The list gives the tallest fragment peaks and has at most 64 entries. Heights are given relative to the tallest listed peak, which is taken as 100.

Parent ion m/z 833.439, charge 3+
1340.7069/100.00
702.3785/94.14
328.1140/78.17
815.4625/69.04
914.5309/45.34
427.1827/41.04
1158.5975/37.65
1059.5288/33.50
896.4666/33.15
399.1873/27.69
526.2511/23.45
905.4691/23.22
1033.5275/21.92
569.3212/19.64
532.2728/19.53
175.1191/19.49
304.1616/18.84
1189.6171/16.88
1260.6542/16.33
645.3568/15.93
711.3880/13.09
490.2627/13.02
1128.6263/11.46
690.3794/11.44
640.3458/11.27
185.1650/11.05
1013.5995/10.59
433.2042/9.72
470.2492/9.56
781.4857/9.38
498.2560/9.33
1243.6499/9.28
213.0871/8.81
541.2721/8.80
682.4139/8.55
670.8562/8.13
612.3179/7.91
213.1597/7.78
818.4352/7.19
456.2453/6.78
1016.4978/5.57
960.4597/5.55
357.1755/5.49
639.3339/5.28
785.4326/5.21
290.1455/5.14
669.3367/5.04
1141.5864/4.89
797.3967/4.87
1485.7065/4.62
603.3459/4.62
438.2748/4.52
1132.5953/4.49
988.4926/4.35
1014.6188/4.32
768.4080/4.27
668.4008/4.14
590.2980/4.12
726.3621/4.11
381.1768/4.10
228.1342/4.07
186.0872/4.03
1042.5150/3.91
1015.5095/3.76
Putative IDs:
#1 VAGPLMAAGQYVPDDVVIGIVEER: 99%
Modifications: none | Calculated monoisotopic mass: 2497.2887 Da | Intensity explained: 70% | Species: Myxococcus xanthus | Observed mass: 2497.295 Da | Residues whose order the peaks leave open: V1-G3, P4-L5, M6-A7
Matched peaks: 175.1191 (y1) | 186.0872 (internal-GQ) | 213.0871 (internal-PD) | 228.1342 (b3) | 304.1616 (y2) | 328.1140 (internal-PDD) | 427.1827 (internal-VPDD) | 433.2042 (y3) | 438.2748 (b5) | 526.2511 (internal-PDDVV) | 532.2728 (y4) | 639.3339 (internal-PDDVVI) | 640.3458 (b7) | 645.3568 (y5) | 670.8562 (y12^2+) | 702.3785 (y6) | 711.3880 (b8) | 768.4080 (b9) | 815.4625 (y7) | 896.4666 (b10) | 914.5309 (y8) | 1013.5995 (y9) | 1059.5288 (b11) | 1128.6263 (y10) | 1158.5975 (b12) | 1243.6499 (y11) | 1340.7069 (y12) | 1485.7065 (b15)
Likely interfering peptide: VLDGAILVLC(+57.02)SVAGVQSQSITVDR (3+, m/z 834.12): 213.1597 (b2) | 290.1455 (y2) | 456.2453 (b5) | 490.2627 (y4) | 603.3459 (y5) | 682.4139 (b7) | 690.3794 (y6) | 781.4857 (b8) | 818.4352 (y7) | 905.4691 (y8) | 1033.5275 (y9) | 1132.5953 (y10) | 1189.6171 (y11) | 1260.6542 (y12)

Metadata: The analysed material came from Myxococcus xanthus DK 1622. The study asks how PilY1 and four minor pilins contribute to type IVa pilus extension in Myxococcus xanthus. Label-free proteomics was used on whole-cell extracts of cells grown on CTT agar and on pull-downs of tagged PilY1.3 or PilW3 against tagged GFP controls, to find interaction partners within the pilus machine. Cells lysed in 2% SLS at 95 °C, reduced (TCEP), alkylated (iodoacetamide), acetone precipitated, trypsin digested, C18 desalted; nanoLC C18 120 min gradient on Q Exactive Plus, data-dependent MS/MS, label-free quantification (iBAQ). Sample details: strain: DK1622 derivative. Proteolysis: trypsin.